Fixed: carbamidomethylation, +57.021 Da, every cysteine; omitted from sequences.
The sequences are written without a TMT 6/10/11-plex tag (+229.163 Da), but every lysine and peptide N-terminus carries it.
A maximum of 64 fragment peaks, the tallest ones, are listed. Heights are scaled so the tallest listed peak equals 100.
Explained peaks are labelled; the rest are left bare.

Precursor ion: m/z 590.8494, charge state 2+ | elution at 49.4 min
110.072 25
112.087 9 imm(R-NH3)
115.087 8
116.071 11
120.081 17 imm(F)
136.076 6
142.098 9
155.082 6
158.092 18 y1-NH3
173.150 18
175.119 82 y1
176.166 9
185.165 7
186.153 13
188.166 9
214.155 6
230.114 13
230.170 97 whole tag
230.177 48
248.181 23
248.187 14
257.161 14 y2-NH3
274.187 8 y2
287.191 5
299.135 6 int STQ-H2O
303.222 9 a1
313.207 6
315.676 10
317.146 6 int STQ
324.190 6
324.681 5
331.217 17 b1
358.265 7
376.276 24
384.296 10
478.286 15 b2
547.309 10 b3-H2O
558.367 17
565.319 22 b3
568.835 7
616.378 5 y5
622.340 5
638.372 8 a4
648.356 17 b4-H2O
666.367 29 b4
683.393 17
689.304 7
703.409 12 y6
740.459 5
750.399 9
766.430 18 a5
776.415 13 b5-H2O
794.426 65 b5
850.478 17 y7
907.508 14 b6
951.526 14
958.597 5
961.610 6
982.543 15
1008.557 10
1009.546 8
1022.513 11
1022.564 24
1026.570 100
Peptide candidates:
  TFSTQIVR, probability 0.99
Modifications: only the fixed ones
Calculated monoisotopic mass: 1179.6815 Da
Precursor mass error: +2.4 ppm
Matched intensity: 49%
Bond coverage: 7 of 7
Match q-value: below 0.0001
From protein: Protein AHNAK2 (AHNAK2, Q8IVF2)
Protein positions: 5495-5502
Precursor neutral mass: 1179.684 Da
Order not fixed by the main ion series: none

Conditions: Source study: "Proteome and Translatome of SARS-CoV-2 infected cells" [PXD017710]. This sample is of Homo sapiens origin. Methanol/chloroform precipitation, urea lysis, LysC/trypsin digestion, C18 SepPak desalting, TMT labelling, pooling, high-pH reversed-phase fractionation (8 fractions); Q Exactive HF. Sample conditions: run type: fraction series; material: cells; fraction: 6. Proteins were subjected to digestion with trypsin. Instrument = Q Exactive HF; fragmentation = HCD.